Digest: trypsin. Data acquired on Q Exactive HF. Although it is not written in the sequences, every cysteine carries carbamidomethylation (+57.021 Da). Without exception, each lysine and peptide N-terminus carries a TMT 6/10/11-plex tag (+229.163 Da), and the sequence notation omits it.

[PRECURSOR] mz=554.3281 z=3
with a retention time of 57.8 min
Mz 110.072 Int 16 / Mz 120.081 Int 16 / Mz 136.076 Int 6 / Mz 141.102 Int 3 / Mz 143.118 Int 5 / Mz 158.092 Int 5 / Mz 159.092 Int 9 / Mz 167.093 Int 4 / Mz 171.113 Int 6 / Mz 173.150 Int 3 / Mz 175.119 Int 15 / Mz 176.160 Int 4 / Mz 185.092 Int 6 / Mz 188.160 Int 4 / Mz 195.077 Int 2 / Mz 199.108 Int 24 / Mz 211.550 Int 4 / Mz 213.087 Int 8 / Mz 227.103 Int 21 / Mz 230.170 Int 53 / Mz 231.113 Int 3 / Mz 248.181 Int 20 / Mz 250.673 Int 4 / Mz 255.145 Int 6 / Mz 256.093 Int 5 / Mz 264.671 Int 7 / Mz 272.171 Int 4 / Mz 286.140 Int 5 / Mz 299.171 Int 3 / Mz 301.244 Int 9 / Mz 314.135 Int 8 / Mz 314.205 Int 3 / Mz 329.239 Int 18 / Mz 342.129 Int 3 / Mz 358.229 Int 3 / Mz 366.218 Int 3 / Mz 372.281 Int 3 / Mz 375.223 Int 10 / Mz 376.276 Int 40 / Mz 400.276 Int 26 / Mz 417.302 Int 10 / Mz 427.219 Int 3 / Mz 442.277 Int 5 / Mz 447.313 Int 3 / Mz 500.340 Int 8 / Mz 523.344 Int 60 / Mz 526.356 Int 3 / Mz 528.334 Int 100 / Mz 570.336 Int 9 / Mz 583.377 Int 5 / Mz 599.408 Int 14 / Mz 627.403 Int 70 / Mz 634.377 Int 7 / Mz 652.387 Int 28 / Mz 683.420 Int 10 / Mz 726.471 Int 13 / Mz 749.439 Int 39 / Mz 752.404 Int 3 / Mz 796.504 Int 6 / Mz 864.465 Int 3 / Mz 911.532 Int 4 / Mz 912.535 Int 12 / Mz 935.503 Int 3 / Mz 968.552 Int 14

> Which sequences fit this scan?
VAQVVADPEFK [0.99]

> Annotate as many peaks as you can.
376.276 -> y1 +K; 523.344 -> y2 +F; 652.387 -> y3 +E; 749.439 -> y4 +P; 375.223 -> y4²⁺; 864.465 -> y5 +D; 935.503 -> y6 +A; 329.239 -> b1 +V; 400.276 -> b2 +A; 528.334 -> b3 +Q; 627.403 -> b4 +V; 726.471 -> b5 +V; 912.535 -> b7 +AD; 634.377 -> y3-H2O; 366.218 -> y4-H2O²⁺; 301.244 -> a1; 372.281 -> a2; 500.340 -> a3; 599.408 -> a4; 143.118 -> internal VA-CO; 171.113 -> internal VA; 185.092 -> internal DP-CO; 199.108 -> internal PE-CO; 213.087 -> internal DP; 227.103 -> internal PE; 286.140 -> internal VAD; 299.171 -> internal AQV; 342.129 -> internal DPE; 120.081 -> immonium F; 230.170 -> cleaved tag

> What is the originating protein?
Protochlorophyllide reductase (SEA0022, Q935X4), residues 265 to 275; it is shared, with other genes numbering 1.

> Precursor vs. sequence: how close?
The computed m/z is 554.3273; the error is therefore +1.4 ppm.